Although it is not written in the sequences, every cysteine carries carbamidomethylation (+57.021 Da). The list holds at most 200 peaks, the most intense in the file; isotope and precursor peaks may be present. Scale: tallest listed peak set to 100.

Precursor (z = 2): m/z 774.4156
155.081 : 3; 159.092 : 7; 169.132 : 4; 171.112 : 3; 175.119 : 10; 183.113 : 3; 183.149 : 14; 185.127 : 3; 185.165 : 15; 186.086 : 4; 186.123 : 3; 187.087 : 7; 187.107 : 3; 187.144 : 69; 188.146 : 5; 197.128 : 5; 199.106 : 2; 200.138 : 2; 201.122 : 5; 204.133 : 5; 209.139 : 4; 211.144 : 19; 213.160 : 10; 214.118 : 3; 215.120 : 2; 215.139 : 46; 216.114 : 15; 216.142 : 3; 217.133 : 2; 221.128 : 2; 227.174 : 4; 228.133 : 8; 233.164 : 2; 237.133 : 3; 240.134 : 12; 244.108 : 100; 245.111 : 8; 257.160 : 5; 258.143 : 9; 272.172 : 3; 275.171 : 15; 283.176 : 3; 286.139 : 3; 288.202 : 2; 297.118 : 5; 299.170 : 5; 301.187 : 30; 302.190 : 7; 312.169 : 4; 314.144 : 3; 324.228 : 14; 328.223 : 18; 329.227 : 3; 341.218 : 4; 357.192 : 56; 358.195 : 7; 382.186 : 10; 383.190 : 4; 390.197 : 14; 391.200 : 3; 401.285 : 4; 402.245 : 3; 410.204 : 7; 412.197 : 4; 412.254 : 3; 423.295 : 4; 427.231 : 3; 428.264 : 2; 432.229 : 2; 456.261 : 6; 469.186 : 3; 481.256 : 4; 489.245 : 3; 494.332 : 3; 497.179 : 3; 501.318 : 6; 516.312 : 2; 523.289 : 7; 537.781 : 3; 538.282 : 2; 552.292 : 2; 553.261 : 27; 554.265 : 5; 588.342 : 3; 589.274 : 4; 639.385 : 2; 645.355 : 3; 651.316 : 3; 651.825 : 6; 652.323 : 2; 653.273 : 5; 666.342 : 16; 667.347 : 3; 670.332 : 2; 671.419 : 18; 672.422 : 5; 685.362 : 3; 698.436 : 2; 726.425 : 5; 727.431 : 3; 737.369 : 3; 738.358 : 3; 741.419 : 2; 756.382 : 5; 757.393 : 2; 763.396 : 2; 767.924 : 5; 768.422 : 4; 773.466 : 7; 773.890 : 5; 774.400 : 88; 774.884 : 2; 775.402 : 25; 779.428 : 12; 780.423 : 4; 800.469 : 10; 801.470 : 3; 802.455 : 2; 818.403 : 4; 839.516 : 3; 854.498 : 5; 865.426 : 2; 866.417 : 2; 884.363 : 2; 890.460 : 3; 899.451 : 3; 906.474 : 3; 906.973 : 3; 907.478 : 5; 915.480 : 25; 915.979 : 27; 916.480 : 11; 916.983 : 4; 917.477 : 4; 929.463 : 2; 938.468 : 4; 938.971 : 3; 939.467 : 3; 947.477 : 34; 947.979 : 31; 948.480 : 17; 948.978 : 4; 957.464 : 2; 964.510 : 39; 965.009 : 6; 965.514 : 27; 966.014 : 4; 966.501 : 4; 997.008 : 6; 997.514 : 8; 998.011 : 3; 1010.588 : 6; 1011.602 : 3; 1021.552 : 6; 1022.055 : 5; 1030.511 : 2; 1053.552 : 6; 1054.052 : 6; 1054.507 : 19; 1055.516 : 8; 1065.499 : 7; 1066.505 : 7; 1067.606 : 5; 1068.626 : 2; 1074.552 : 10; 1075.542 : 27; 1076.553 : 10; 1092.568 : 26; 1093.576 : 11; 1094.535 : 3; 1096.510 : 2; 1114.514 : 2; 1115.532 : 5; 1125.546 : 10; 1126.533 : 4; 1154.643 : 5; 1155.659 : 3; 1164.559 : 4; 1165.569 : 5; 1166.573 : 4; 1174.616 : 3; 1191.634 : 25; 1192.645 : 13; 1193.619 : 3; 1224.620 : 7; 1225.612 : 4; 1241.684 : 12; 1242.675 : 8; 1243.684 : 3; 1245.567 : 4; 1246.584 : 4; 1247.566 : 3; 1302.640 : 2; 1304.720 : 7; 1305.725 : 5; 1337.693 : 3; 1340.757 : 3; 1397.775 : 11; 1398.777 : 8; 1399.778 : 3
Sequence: GWLVQGQLLYDQK [99%]
PTMs: none
Elemental formula: C72H110N18O20
Calculated monoisotopic mass: 1546.8144 Da
Mass error: +1.5 ppm
Share of listed intensity explained: 38%
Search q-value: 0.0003
From protein: Porin (aq_1862, O67714)
Termini: one end was not made by the enzyme
Peak identities: imm(W) (159.092), internal LV-CO (185.165), internal QG (186.086), internal VQ-CO (200.138), internal LV (213.160), a2 (216.114), internal LL (227.174), internal VQ (228.133), b2 (244.108), b2 M+1 (245.111), y2-H2O (257.160), y2-NH3 (258.143), y2 (275.171), internal GQL (299.170), internal QGQ (314.144), internal LVQ (341.218), b3 (357.192), b3 M+1 (358.195), y3 (390.197), y3 M+1 (391.200), internal GQLL (412.254), internal QGQL (427.231), a4 (428.264), b4 (456.261), y9-H2O++ (537.781), y9-H2O++ M+1 (538.282), y4 (553.261), y4 M+1 (554.265), y5 (666.342), y5 M+1 (667.347), y6 (779.428), y7-NH3 (890.460), y7 (907.478), y8-NH3 (947.477), y8-NH3 M+1 (948.480), y8 (964.510), y8 M+1 (965.514), y9-H2O (1074.552), y9-NH3 (1075.542), y9-NH3 M+1 (1076.553), y9 (1092.568), y9 M+1 (1093.576), y10-NH3 (1174.616), y10 (1191.634), y10 M+1 (1192.645), y11 (1304.720), y11 M+1 (1305.725)

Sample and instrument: The analysed material came from Aquifex aeolicus. Conditions of this sample: strain: VF5; material: cells; medium: SME mineral medium with thiosulfate under H2/CO2; time: late exponential phase; extract: total protein extract (5% SDS), S-Trap digestion. Digestion was done with trypsin. Instrument: Q Exactive (fragmentation by HCD).